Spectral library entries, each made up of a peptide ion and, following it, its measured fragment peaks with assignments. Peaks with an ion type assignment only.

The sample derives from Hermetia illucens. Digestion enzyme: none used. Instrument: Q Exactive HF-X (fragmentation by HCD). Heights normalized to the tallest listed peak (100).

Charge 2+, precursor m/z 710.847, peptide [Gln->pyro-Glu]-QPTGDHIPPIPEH
102.056; 3 <imm(E)>
110.072; 36 <imm(H)>
156.077; 100 <y1>
199.109; 3 <int(PT)>
223.156; 3 <int(HI-CO)>
227.103; 6 <int(PE)>
251.151; 3 <int(HI)>
267.109; 7 <y2-H2O>
285.120; 8 <y2>
308.196; 5 <int(IPP)>
364.162; 6 <y3-H2O>
382.172; 67 <y3>
415.194; 6 <b8++>
534.294; 10 <int(PPIPE)>
591.252; 20 <a6>
619.248; 73 <b6>
689.363; 43 <y6>
704.337; 30 <a7>
714.317; 4 <b7-H2O>
732.332; 61 <b7>
829.381; 5 <b8>
1039.525; 15 <b10>
Estimated probability: 99%